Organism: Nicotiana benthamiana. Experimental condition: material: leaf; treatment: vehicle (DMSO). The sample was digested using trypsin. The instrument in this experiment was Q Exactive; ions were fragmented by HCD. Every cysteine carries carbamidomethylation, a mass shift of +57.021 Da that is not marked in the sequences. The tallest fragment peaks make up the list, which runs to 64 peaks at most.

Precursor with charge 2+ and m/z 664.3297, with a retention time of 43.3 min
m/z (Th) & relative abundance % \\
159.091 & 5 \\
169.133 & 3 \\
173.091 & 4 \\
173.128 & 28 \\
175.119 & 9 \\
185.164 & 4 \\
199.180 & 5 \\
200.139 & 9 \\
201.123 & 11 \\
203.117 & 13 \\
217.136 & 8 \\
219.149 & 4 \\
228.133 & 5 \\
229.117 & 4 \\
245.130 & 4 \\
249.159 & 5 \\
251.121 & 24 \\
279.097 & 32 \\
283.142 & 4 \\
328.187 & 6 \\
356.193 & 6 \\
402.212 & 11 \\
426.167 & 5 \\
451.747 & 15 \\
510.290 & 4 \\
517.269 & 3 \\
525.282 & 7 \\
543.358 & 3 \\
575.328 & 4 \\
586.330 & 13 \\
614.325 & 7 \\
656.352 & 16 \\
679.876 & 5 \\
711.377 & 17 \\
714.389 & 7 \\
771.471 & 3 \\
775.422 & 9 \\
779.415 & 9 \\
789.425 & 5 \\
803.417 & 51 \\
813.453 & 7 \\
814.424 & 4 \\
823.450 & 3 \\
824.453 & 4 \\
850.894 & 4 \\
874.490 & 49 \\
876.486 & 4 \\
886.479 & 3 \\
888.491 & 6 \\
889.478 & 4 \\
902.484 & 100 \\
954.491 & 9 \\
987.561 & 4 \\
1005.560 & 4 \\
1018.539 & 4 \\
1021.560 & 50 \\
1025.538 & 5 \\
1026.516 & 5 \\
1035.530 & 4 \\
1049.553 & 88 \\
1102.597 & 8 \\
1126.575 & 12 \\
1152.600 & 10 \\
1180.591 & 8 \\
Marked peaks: 279.097 is y2 | 402.212 is b7^2 | 426.167 is y3 | 451.747 is b8^2 | 525.282 is b9^2 | 656.352 is b6 | 775.422 is a7 | 803.417 is b7 | 874.490 is a8 | 902.484 is b8 | 1021.560 is a9 | 1049.553 is b9 | 1152.600 is a10 | 1180.591 is b10
Sequence: RPPSAFFVFME
P(correct): 0.98
Modified residues: none
Chemical formula: C64H90N14O15S
Calculated mass: 1326.6431 Da
Error: +1.3 ppm
Intensity explained: 58%
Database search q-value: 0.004
Precursor neutral mass: 1326.645 Da
Termini: one end was not made by the enzyme
Order not fixed by the main ion series: R1-F6